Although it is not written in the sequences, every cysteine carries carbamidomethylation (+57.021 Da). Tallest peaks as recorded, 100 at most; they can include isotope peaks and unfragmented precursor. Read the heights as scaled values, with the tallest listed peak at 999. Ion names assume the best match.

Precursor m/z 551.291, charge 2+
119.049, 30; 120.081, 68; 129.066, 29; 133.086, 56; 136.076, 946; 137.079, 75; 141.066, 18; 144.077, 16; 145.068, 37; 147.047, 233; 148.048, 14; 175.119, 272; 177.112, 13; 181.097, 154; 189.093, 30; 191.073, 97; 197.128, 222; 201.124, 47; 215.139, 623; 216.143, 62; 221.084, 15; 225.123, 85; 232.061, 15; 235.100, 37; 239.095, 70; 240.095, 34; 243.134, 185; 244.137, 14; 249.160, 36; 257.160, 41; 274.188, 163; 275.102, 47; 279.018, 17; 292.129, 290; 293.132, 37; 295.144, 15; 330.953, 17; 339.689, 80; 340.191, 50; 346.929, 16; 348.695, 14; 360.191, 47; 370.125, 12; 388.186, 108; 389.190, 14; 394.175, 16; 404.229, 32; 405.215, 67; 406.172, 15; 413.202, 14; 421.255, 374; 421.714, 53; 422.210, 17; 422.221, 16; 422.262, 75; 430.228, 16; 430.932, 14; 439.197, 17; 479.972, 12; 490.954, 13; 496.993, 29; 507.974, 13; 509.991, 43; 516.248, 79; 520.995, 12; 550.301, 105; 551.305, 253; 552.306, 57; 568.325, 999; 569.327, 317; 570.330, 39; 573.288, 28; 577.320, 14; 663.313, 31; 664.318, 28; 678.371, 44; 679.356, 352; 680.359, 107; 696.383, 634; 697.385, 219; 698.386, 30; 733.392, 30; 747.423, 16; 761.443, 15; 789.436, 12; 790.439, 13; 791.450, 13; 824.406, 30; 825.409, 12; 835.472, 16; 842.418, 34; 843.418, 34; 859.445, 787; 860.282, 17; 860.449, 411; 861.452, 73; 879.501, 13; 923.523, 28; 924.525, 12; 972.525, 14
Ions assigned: 120.081 [immonium F], 136.076 [immonium Y], 137.079 [immonium Y iso1], 175.119 [y1], 215.139 [a2], 216.143 [a2 iso1], 225.123 [b2-H2O], 243.134 [b2], 244.137 [b2 iso1], 257.160 [y2-NH3], 274.188 [y2], 292.129 [int(YQ)], 293.132 [int(YQ) iso1], 295.144 [int(FF)], 348.695 [y5++], 388.186 [b3-H2O], 389.190 [b3-H2O iso1], 404.229 [y3-NH3], 405.215 [int(LYQ)], 421.255 [y3], 421.714 [y6-NH3++], 430.228 [y6++], 439.197 [int(YQF)], 516.248 [b4-H2O], 568.325 [y4], 569.327 [y4 iso1], 570.330 [y4 iso2], 663.313 [b5-H2O], 679.356 [y5-NH3], 680.359 [y5-NH3 iso1], 696.383 [y5], 697.385 [y5 iso1], 698.386 [y5 iso2], 842.418 [y6-NH3], 843.418 [y6-NH3 iso1], 859.445 [y6], 860.449 [y6 iso1], 861.452 [y6 iso2], 972.525 [y7]
Shortlist: {"ELYQFFVR": "firm"}
PTMs: none | Matched intensity: 75% | Backbone bonds with an ion: 7 of 7 | Source protein: Tyrosine--tRNA ligase, mitochondrial (YARS2, Q9Y2Z4) | Observed mass: 1100.567 Da

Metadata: The sample material stems from Homo sapiens. The peptide ions were fragmented by HCD.